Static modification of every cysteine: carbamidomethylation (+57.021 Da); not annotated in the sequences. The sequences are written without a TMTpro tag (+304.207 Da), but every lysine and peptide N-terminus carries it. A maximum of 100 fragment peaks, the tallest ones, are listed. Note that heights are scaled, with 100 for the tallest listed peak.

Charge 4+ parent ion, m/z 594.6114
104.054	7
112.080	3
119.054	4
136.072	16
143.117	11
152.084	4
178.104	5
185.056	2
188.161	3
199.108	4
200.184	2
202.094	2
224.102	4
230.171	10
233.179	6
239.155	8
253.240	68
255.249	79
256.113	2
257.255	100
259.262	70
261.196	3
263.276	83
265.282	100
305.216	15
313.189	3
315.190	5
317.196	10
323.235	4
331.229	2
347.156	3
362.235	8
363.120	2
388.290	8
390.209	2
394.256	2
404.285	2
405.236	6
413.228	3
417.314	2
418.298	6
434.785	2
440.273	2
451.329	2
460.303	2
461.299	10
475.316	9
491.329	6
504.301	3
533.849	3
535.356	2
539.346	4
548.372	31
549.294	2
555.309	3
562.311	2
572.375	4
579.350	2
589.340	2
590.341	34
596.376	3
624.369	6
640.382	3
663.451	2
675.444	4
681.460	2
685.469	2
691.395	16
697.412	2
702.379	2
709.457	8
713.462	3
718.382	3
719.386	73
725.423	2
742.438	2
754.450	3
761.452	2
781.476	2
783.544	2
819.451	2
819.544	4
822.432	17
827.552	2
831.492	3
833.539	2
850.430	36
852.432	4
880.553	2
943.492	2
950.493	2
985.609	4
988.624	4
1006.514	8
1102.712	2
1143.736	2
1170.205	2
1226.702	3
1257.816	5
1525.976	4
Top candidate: GIDEMVGIIYKPK, 99%
Mods: only the fixed ones | Formula: C91[13C]21H186N18[15N]6O28S | Theoretical neutral mass: 2374.4116 Da | Cleavages seen: 8 of 12 | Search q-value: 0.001 | Neutral mass: 2374.416 Da | Specificity: one end was not made by the enzyme | Order not shown by the fragments: V6-G7, Y10-K11, P12-K13
What each peak is: 104.054 = Imm-M | 305.216 = cleaved tag | 362.235 = b1 | 475.316 = b2 | 504.301 = y12⁴⁺ | 548.372 = y2 | 572.375 = y4²⁺ | 590.341 = b3 | 685.469 = y6²⁺ | 691.395 = a4 | 709.457 = internal IYK | 719.386 = b4 | 822.432 = a5 | 850.430 = b5 | 1006.514 = b7 | 1143.736 = y4 | 1525.976 = y8

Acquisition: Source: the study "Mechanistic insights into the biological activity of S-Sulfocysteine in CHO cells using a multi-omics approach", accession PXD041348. The analysed material came from Cricetulus griseus. The sample: run type: fraction series; strain: CHO-K1 GS; material: cells; extract: tryptic peptides, high pH reversed-phase fraction; fraction: fraction 4. Peptides were generated by digestion with trypsin. Spectrometer: timsTOF Pro.